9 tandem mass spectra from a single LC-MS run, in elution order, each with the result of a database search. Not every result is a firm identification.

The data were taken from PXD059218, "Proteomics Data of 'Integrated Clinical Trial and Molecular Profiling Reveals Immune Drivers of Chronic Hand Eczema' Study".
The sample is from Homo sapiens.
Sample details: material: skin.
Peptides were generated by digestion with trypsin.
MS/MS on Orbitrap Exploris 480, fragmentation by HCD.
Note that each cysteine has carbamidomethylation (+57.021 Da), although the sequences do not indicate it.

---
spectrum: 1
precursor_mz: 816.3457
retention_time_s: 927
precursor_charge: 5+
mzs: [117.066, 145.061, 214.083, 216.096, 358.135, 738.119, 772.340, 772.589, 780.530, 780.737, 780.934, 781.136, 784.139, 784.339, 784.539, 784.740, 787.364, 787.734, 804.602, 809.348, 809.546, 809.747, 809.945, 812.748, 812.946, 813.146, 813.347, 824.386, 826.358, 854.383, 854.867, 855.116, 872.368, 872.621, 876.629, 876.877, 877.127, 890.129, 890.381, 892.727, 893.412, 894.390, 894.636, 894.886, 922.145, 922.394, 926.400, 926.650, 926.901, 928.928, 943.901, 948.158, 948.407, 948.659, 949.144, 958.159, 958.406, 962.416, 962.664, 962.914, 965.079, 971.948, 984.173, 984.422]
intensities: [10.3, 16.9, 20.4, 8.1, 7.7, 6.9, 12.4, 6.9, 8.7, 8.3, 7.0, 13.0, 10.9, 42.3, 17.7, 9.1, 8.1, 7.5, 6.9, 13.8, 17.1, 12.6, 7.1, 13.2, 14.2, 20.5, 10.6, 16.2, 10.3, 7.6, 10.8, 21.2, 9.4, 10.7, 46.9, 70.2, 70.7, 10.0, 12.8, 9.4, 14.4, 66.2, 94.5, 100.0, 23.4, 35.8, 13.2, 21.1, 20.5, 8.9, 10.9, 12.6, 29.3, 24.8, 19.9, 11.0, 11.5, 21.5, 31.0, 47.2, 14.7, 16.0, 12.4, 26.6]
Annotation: 824.386 [y15++] | 971.948 [y18++ +SAH] | 145.061 [b2 +GS] | 787.364 [y14-NH3++] | 214.083 [b3-H2O] | 358.135 [b5-H2O] | 117.066 [a2] | 812.748 [precursor-H2O^5] | 812.946 [precursor-NH3^5] | 813.146 [precursor-NH3^5 iso1] | 813.347 [precursor-NH3^5 iso2]
Top hit: GSSGSQASDSEGHSEDSDTQSVSAHGQAGPHQQSHQESTR
Posterior probability: 0.60
Other possibilities: anything else, 0.40
Neutral mass: 4076.692 Da

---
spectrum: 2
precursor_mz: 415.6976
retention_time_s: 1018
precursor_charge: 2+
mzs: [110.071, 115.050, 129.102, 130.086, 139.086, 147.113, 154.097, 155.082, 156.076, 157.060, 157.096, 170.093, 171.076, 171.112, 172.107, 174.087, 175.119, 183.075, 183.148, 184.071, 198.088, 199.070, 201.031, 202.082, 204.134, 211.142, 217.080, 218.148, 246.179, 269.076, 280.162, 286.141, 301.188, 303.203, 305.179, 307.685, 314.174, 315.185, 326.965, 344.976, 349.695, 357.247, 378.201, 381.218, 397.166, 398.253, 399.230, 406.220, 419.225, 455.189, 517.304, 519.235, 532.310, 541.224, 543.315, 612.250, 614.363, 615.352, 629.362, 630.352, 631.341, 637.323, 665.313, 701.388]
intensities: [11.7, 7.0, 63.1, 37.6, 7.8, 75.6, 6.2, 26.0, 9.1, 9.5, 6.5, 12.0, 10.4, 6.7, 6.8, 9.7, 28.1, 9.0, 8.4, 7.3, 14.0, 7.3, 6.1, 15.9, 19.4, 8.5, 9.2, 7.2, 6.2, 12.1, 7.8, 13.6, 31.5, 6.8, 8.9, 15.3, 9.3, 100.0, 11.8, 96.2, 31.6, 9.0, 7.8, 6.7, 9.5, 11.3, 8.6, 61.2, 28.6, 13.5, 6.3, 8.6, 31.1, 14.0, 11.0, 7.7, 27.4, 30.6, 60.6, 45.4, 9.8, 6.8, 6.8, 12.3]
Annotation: 147.113 [y1 +K] | 218.148 [y2 +A] | 519.235 [y5 +DDA] | 199.070 [b2 +(-17.03)-QS] | 129.102 [y1-H2O] | 130.086 [y1-NH3] | 171.076 [a2]
Top hit: (-17.03)-QSLDDAAK
Posterior probability: 0.90
Neutral mass: 829.381 Da

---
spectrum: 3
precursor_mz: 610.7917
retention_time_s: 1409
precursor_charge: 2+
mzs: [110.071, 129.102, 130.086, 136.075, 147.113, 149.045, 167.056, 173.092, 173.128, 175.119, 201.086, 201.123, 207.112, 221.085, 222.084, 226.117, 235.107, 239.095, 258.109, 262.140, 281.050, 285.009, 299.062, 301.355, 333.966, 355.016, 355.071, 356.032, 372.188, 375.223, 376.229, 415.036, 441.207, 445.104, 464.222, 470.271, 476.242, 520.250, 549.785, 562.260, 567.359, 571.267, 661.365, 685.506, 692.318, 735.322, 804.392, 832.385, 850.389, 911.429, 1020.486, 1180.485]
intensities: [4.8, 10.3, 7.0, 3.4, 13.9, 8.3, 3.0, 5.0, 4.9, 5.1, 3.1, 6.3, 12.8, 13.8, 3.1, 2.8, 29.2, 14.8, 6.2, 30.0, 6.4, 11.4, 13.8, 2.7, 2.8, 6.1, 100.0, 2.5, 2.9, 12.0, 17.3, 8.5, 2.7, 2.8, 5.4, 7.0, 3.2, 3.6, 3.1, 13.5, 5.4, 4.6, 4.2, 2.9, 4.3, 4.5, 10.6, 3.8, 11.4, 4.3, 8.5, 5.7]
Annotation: 175.119 [y1 +R] | 476.242 [y4 +TAE] | 692.318 [y6 +SE] | 850.389 [y8 +GT] | 1020.486 [y10 +GL] | 201.086 [b2 +AE] | 258.109 [b3 +G] | 832.385 [y8-H2O] | 173.092 [a2]
Top hit: AEGLGTSETAER
Posterior probability: 0.90
Neutral mass: 1219.569 Da

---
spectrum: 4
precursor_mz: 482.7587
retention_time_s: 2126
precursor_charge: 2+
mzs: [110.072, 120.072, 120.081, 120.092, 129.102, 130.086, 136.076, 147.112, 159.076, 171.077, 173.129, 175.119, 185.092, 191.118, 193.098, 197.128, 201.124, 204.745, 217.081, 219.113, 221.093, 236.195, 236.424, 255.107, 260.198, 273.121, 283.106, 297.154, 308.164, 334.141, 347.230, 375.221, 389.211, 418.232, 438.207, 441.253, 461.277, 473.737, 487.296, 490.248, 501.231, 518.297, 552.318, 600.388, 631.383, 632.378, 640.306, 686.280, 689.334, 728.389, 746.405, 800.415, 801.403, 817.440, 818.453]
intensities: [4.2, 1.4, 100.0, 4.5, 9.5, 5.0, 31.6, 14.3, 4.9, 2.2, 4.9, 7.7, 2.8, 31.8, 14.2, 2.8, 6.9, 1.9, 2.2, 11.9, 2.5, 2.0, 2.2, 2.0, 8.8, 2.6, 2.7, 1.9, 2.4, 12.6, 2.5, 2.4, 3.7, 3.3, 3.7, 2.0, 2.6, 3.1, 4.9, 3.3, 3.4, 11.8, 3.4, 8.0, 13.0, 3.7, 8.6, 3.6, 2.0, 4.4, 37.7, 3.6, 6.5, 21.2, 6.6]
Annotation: 147.112 [y1 +K] | 347.230 [y3 +TV] | 461.277 [y4 +N] | 518.297 [y5 +G] | 631.383 [y6 +I] | 746.405 [y7 +D] | 817.440 [y8 +A] | 219.113 [b2 +FA] | 334.141 [b3 +D] | 129.102 [y1-H2O] | 130.086 [y1-NH3] | 728.389 [y7-H2O] | 800.415 [y8-NH3] | 191.118 [a2] | 173.129 [int TV-CO] | 201.124 [int TV] | 255.107 [int GNT-H2O] | 273.121 [int GNT] | 120.081 [immonium F]
Top hit: FADIGNTVK
Posterior probability: 0.99
Neutral mass: 963.503 Da

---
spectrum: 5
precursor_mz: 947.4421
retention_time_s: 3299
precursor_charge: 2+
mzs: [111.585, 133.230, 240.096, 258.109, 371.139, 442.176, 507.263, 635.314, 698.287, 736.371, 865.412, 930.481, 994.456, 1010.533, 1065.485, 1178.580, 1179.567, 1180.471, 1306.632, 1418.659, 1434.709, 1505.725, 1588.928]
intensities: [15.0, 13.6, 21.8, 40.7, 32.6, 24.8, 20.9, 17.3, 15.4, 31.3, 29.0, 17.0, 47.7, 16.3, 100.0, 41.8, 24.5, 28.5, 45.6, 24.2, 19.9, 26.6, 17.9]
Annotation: 507.263 [y4] | 635.314 [y5 +Q] | 736.371 [y6 +T] | 865.412 [y7 +E] | 994.456 [y8 +E] | 1065.485 [y9 +A] | 1178.580 [y10 +L] | 1306.632 [y11 +Q] | 1434.709 [y12 +Q] | 1505.725 [y13 +A] | 258.109 [b2 +EQ] | 240.096 [b2-H2O] | 371.139 [b3-H2O] | 442.176 [b4-H2O] | 698.287 [b6-H2O]
Top hit: EQMAQQLAEETQGFQR
Posterior probability: 0.99
Neutral mass: 1892.870 Da

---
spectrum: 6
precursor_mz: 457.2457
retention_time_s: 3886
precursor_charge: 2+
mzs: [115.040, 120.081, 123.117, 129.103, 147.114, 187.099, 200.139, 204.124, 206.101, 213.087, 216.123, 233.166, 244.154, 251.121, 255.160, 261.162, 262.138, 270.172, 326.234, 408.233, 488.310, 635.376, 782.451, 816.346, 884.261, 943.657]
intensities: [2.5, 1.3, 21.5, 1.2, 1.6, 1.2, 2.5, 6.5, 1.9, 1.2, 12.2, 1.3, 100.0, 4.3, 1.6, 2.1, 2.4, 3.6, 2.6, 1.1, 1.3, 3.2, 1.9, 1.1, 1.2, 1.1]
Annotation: 147.114 [y1 +K] | 262.138 [y2 +D] | 488.310 [y4 +LI] | 635.376 [y5 +F] | 782.451 [y6 +F] | 129.103 [y1-H2O] | 251.121 [a2] | 120.081 [immonium F]
Top hit: MFFLIDK
Posterior probability: 0.90
Neutral mass: 912.477 Da

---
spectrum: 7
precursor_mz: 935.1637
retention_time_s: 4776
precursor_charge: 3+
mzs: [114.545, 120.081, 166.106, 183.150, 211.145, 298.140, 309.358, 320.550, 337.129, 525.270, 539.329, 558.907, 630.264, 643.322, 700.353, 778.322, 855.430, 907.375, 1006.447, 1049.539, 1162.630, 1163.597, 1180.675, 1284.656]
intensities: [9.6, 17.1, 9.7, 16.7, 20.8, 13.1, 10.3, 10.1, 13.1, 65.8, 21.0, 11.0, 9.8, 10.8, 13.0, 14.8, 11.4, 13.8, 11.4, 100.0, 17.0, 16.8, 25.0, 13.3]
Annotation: 539.329 [y5] | 855.430 [y8 +NSD] | 1049.539 [y10 +PP] | 525.270 [y10++] | 1162.630 [y11 +I] | 700.353 [b7] | 1284.656 [b13] | 298.140 [b3-NH3] | 183.150 [int PL-CO] | 211.145 [int PL] | 120.081 [immonium F]
Top hit: NSLQSAVSNIAQAPLFIPPNSDPVPAR
Posterior probability: 0.60
Other possibilities: anything else, 0.40
Neutral mass: 2802.469 Da

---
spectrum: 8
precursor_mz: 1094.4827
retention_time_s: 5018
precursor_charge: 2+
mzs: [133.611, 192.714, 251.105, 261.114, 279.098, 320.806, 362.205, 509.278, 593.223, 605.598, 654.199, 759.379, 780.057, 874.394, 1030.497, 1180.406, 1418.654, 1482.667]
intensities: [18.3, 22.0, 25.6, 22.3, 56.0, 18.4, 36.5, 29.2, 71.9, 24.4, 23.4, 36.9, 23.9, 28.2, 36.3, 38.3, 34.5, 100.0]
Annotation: 362.205 [y3 +SQK] | 509.278 [y4 +F] | 759.379 [y6 +SY] | 874.394 [y7 +D] | 1482.667 [y12] | 279.098 [b2 +DY] | 593.223 [b6] | 251.105 [a2]
Top hit: DYADGAISM(+15.99)NFLDSYFSQK
Posterior probability: 0.90
Neutral mass: 2186.951 Da

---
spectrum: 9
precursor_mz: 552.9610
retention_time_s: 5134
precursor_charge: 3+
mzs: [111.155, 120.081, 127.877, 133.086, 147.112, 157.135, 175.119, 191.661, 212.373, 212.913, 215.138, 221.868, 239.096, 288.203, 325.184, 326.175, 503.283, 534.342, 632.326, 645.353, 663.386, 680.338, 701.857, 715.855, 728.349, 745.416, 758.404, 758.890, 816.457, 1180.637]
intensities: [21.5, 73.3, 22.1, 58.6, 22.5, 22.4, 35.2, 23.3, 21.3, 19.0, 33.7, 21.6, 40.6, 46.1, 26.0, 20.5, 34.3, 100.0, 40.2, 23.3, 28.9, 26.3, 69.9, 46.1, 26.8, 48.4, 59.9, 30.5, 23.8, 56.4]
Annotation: 147.112 [y1 +K] | 503.283 [y5] | 632.326 [y6 +E] | 745.416 [y7 +L] | 816.457 [y8 +A] | 728.349 [b6] | 215.138 [a2]
Top hit: ELQDLELALEGALDK
Posterior probability: 0.90
Neutral mass: 1655.861 Da